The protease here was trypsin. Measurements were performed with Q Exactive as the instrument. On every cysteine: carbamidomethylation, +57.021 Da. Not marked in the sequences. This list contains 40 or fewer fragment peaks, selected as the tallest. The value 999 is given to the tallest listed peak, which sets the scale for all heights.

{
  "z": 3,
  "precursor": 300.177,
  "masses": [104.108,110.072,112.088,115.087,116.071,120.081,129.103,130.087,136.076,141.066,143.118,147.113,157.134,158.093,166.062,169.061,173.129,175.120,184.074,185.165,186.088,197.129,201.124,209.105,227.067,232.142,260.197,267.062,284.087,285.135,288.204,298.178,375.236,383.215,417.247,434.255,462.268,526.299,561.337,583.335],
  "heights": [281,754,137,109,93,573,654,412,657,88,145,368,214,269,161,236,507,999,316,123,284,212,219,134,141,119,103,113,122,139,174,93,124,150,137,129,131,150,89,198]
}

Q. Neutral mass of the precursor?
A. 897.509 Da, where the mass equals 3 times (m/z − 1.00728).

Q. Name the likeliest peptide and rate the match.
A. SLHVSSLR
P(correct): 0.90

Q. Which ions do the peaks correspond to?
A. 110.072 -> imm. H, 112.088 -> imm. R-NH3, 158.093 -> y1-NH3, 173.129 -> a2, 175.120 -> y1, 201.124 -> b2, 288.204 -> y2, 375.236 -> y3, 462.268 -> y4, 561.337 -> y5